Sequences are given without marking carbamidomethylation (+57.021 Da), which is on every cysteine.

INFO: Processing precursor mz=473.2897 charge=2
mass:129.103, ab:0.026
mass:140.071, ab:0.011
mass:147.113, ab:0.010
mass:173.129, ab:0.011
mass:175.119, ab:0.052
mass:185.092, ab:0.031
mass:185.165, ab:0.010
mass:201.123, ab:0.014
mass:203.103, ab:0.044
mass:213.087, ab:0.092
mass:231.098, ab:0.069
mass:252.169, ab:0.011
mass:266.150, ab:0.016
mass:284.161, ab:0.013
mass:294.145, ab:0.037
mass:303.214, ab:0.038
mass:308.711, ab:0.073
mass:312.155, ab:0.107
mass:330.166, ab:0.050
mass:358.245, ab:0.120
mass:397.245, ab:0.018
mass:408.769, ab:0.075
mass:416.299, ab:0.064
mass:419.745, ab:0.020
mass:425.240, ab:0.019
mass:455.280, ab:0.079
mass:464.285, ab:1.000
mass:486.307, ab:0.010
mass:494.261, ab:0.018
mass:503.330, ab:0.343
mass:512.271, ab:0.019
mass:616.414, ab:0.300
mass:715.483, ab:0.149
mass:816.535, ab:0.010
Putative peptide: ETVLSLKR, firm, 99%
Chemical formula: C41H76N12O13 | Error: -0.7 ppm | Bonds covered: 7 of 7 | Residues the ladder does not order: none
Fragment matches:
173.129 internal-TV-CO
175.119 y1
201.123 internal-TV
203.103 a2
213.087 b2-H2O
231.098 b2
252.169 y4^2
303.214 y2
308.711 y5^2
312.155 b3-H2O
330.166 b3
358.245 y6^2
408.769 y7^2
416.299 y3
425.240 b4-H2O
464.285 p-H2O^2
486.307 y4-NH3
503.330 y4
512.271 b5-H2O
616.414 y5
715.483 y6
816.535 y7

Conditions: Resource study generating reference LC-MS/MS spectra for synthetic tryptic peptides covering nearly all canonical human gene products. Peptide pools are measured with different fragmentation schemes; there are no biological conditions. Recorded for this sample: run type: standard. The fragments were produced by HCD. Origin: chemical peptide synthesis.